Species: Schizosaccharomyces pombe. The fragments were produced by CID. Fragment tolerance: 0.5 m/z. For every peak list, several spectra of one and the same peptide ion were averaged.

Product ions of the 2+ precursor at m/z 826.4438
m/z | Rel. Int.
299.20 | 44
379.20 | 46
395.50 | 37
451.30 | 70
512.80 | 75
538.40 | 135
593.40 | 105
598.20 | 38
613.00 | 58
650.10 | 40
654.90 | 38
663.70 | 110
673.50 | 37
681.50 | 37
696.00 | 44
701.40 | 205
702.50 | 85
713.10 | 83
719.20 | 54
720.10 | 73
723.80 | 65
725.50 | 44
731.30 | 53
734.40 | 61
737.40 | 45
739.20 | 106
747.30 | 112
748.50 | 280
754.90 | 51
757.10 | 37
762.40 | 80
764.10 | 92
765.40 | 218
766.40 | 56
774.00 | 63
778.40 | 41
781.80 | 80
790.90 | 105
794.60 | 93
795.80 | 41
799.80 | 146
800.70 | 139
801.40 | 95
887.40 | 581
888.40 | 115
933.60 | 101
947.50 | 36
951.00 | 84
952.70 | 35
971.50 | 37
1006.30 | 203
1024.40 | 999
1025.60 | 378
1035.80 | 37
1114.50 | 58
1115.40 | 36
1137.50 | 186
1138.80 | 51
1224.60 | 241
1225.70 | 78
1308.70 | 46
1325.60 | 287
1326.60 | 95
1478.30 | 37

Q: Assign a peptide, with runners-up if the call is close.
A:
- GVGITSIHSVYSYIR (0.99)

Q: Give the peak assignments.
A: 451.30 (y(3)); 538.40 (y(4)); 701.40 (y(5)); 887.40 (y(7)); 1024.40 (y(8)); 512.80 (y(8) 2+); 1137.50 (y(9)); 1224.60 (y(10)); 613.00 (y(10) 2+); 1325.60 (y(11)); 663.70 (y(11) 2+); 720.10 (y(12) 2+); 748.50 (y(13) 2+); 765.40 (b(8)); 1114.50 (b(11)); 1308.70 (y(11)-NH3); 747.30 (b(8)-H2O); 933.60 (b(10)-H2O); 299.20 (a(4)); 737.40 (a(8)); 702.50 (y(5) isotope); 766.40 (b(8) isotope); 888.40 (y(7) isotope); 1025.60 (y(8) isotope); 1115.40 (b(11) isotope); 1225.70 (y(10) isotope); 1326.60 (y(11) isotope)

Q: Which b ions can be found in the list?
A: b8 and b11.

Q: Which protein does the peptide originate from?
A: Sec14 cytosolic factor (sec14, Q10137), residues 176 to 190.

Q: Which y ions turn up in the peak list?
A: y3, y4, y5, y7, y8, y9, y10, y11, y12 and y13.